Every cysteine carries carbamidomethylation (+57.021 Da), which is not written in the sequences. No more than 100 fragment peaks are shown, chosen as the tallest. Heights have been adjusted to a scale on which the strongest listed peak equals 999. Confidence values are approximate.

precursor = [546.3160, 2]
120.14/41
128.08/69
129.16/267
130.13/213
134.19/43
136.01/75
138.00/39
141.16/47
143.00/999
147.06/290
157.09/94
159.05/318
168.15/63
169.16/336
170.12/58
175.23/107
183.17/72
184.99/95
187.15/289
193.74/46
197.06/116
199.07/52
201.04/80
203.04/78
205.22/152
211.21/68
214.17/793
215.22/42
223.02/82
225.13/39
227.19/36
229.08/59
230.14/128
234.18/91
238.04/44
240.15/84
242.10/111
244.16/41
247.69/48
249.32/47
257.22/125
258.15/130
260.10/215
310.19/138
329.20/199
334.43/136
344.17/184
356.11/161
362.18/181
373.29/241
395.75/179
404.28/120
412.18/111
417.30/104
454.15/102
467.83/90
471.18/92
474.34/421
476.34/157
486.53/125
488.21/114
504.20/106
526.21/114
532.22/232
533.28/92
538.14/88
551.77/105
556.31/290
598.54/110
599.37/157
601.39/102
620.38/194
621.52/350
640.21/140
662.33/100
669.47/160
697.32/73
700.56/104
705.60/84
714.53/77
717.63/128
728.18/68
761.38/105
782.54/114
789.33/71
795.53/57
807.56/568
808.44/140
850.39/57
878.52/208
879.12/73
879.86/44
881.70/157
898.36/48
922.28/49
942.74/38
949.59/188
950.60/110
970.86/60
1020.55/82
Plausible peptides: {"AAAAWFTLLK": 0.99}
Mass error: -0.1 ppm; Explained intensity: 38%; Bond coverage: 9 of 9; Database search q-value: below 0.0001; Measured neutral mass: 1090.617 Da; Order not fixed by the main ion series: none
Marked peaks:
- 120.14: imm(F)
- 143.00: b_2
- 147.06: y_1
- 159.05: imm(W)
- 214.17: b_3
- 257.22: a_4
- 260.10: y_2
- 373.29: y_3
- 404.28: y_6²⁺
- 471.18: b_5
- 474.34: y_4
- 621.52: y_5
- 807.56: y_6
- 808.44: y_6 isotope
- 878.52: y_7
- 949.59: y_8
- 950.60: y_8 isotope
- 1020.55: y_9

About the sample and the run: organism=Mycolicibacterium smegmatis. Sample details: material: whole cells; medium: Middlebrook 7H9; time: mid-exponential phase (OD600 0.8); genotype: wild type. Proteins were digested with trypsin. Data were collected on Orbitrap Fusion. Fragment m/z values are accurate only to about 0.5.